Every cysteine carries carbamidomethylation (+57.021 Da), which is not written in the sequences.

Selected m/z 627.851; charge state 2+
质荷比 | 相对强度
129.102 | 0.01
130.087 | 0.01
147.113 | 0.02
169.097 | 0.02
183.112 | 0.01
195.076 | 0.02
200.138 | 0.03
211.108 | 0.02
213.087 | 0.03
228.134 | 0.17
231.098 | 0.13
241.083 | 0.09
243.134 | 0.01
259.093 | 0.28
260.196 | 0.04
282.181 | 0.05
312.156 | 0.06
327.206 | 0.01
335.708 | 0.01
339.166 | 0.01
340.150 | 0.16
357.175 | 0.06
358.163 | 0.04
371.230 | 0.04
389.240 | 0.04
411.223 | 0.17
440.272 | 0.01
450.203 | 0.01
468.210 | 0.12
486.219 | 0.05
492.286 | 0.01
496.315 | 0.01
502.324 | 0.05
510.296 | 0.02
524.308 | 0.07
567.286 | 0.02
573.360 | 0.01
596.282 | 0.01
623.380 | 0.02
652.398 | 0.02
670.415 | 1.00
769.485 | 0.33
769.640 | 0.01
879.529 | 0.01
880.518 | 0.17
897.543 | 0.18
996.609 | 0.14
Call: EEVQVPALELK
Est. probability: 99%
Modified residues: none
Theoretical neutral mass: 1253.6867 Da
Matched intensity: 93%
Bonds covered: 9 of 10
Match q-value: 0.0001
From protein: Nesprin-1-like isoform X1 (LOC113497210, A0A7E5VVT2)
Taxon: Trichoplusia ni
Order not shown by the fragments: none
Ion assignments:
- y1-H2O, 129.10
- y1-NH3, 130.09
- y1, 147.11
- int. PA, 169.10
- int. VQ-CO, 200.14
- int. VQ, 228.13
- a2, 231.10
- b2-H2O, 241.08
- int. LE, 243.13
- b2, 259.09
- y2, 260.20
- int. PAL, 282.18
- y6^2, 335.71
- int. EVQ-H2O, 339.17
- b3-H2O, 340.15
- int. EVQ, 357.18
- b3, 358.16
- y3-H2O, 371.23
- y3, 389.24
- int. PALE, 411.22
- y8-H2O^2, 440.27
- b4-H2O, 468.21
- b4, 486.22
- y4, 502.32
- int. PALEL, 524.31
- y5, 573.36
- y6-H2O, 652.40
- y6, 670.42
- y7, 769.49
- y8-H2O, 879.53
- y8-NH3, 880.52
- y8, 897.54
- y9, 996.61

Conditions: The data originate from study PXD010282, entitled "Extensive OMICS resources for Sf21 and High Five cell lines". Species in the dataset: Spodoptera frugiperda and Trichoplusia ni. The sample: strain: High Five; material: cells; extract: tryptic peptides, high pH reversed-phase prefractionated; method: MaxQuant Andromeda peak list, HCD FTMS. Digestion of the proteins employed trypsin. Fragment peaks have been charge-reduced to 1+ wherever their charge could be determined.